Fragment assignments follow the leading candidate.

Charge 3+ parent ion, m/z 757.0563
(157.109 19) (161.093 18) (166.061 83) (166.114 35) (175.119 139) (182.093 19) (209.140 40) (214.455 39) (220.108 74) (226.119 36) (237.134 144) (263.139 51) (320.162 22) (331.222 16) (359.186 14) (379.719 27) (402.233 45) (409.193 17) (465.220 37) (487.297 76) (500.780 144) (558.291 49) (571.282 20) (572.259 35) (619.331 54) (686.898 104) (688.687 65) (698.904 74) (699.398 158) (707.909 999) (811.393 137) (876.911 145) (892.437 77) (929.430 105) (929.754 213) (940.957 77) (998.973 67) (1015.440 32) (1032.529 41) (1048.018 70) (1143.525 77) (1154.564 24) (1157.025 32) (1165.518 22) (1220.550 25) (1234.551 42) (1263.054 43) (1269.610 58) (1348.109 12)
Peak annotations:
- 175.119: y(1)
- 487.297: y(4)
- 379.719: y(6)++
- 500.780: y(8)++
- 558.291: y(9)++
- 571.282: b(5)
- 1154.564: b(10)
- 1269.610: b(11)
- 1048.018: b(18)++
- 157.109: y(1)-H2O
- 1032.529: y(17)-NH3++
- 161.093: a(2)
Possible sequences:
#1 STPERPTKQEDLERDLAQR - 90%
Chemical formula: C93H157N31O35
Share of listed intensity explained: 17%
Bond coverage: 6 of 18
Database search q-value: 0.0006
From protein: TRIO and F-actin-binding protein (Triobp, Q99KW3)
Species: Mus musculus
Neutral mass: 2268.147 Da
Residues whose order the peaks leave open: S1-R5, P6-E10, L12-E13, R14-D15, L16-Q18

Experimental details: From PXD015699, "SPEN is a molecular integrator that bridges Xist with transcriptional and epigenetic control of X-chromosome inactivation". Sample from Mus musculus. Recorded for this sample: material: nuclear extract; extract: GFP-trap immunoprecipitate. Digest: trypsin. Acquisition: HCD on Q Exactive HF-X.